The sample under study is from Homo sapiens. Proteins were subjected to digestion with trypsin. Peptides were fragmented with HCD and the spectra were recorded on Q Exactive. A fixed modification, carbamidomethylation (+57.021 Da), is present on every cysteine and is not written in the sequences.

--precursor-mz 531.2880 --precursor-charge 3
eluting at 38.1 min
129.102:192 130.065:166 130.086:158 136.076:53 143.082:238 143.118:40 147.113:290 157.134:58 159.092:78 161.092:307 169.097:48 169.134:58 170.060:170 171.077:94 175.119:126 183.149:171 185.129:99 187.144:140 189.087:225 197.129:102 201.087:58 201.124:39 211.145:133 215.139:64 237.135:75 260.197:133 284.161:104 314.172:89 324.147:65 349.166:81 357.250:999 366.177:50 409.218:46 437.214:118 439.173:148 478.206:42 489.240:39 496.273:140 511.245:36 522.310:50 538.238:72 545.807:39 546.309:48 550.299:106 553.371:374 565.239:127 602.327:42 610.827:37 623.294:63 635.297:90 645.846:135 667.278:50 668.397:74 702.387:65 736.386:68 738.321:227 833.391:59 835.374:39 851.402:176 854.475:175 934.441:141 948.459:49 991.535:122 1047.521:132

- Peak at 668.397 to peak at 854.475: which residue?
  With a residue mass of 186.079, tryptophan (W) matches the gap of 186.078.

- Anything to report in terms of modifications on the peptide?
  No, none to report.

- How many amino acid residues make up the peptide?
  14 residues.

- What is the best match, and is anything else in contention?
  {"STLAEVHWDPVPLK": 0.99}

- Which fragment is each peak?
  147.113: y1, 260.197: y2, 357.250: y3, 553.371: y5, 668.397: y6, 854.475: y7, 991.535: y8, 496.273: y8^2+, 545.807: y9^2+, 645.846: y11^2+, 702.387: y12^2+, 189.087: b2, 129.102: y1-H2O, 130.086: y1-NH3, 171.077: b2-H2O, 284.161: b3-H2O, 511.245: b9-H2O^2+, 161.092: a2, 157.134: int LA-CO, 169.134: int PV-CO, 183.149: int PL-CO, 185.129: int LA, 187.144: int TL-CO, 197.129: int PV, 201.087: int AE, 211.145: int PL, 215.139: int TL, 237.135: int VH, 314.172: int LAE, 324.147: int HW, 366.177: int EVH, 437.214: int AEVH, 439.173: int HWD, 538.238: int VHWD, 159.092: immonium W, 546.309: y9^2+ isotope

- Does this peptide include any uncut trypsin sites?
  No site was missed.

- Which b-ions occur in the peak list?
  b2.

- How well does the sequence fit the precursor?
  With a calculated m/z of 531.2875, the error comes to +1.0 ppm.